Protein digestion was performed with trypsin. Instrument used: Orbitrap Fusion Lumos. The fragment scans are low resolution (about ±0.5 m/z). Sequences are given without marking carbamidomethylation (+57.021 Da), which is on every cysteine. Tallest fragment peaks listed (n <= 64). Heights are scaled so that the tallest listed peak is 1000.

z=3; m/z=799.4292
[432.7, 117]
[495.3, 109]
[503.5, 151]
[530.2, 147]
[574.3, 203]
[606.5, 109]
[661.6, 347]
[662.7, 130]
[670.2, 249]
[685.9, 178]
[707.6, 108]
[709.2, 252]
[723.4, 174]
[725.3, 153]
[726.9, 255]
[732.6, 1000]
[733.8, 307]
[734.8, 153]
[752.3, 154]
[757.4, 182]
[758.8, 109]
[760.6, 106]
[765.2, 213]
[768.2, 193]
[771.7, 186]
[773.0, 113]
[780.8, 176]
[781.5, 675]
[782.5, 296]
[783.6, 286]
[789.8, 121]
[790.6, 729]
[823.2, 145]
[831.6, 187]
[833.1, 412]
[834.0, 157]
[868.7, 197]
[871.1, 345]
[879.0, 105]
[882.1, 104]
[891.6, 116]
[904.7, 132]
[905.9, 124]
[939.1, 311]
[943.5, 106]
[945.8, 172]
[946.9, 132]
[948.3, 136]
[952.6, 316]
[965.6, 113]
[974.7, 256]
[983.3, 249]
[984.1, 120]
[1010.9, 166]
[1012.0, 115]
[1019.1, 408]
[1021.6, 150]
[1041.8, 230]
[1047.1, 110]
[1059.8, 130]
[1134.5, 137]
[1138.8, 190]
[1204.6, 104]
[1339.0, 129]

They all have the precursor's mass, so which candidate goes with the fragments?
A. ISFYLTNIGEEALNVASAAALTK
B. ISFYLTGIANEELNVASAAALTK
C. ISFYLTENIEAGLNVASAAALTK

Final answer: A, ISFYLTNIGEEALNVASAAALTK. Number of matched b and y ions: 14 for A, 12 for B and 12 for C.

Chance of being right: 99%
Peak annotations:
y5: 503.5
y11^2+: 530.2
y6: 574.3
b5-18: 606.5
y7: 661.6
y7 M+1: 662.7
b12^2+: 670.2
b6-18: 707.6
y15^2+: 723.4
y8: 732.6
y9: 831.6
b15^2+: 833.1
b16^2+: 868.7
y19^2+: 943.5
y10: 945.8
y10 M+1: 946.9
b8: 952.6
b19^2+: 983.3
b10: 1138.8